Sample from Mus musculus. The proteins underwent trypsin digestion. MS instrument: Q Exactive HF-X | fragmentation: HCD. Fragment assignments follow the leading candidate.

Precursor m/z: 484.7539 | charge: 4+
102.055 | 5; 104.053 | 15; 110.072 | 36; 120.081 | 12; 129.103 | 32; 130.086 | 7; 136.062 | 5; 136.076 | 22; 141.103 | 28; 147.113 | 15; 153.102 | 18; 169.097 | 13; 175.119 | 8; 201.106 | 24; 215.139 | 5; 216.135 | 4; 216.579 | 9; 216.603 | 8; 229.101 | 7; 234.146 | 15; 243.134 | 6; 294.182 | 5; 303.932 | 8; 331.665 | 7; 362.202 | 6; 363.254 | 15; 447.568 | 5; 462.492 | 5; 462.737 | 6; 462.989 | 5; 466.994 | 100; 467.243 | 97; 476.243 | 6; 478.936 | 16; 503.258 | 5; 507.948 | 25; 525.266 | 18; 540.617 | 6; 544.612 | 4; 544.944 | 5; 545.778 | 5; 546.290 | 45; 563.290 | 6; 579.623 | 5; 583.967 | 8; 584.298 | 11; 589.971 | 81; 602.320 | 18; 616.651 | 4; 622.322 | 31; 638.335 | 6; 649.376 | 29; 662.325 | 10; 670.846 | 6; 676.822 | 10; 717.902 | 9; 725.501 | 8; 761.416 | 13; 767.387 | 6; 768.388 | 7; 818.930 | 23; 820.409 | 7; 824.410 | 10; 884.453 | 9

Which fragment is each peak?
{"y1 +K": 147.113, "y2 +S": 234.146, "y3 +Q": 362.202, "y4 +Y": 525.266, "y5 +H": 662.325, "y5^2+": 331.665, "y11^2+": 649.376, "y12^2+ +H": 717.902, "y12^3+": 478.936, "y13^2+ +S": 761.416, "y13^3+": 507.948, "y14^2+ +D": 818.930, "y14^3+": 546.290, "y15^2+ +M": 884.453, "y15^3+": 589.971, "y16^3+ +P": 622.322, "y16^4+": 466.994, "b2 +AP": 169.097, "y1-H2O": 129.103, "y1-NH3": 130.086, "y2-H2O": 216.135, "a2": 141.103, "int(PM-CO)": 201.106, "int(PM)": 229.101, "imm(M)": 104.053, "imm(H)": 110.072, "imm(Y)": 136.076, "y16^4+ isotope": 467.243}

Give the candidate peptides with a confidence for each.
APMDSHGLRPVLHYQSK
Confidence: 99%
Other possibilities: nothing close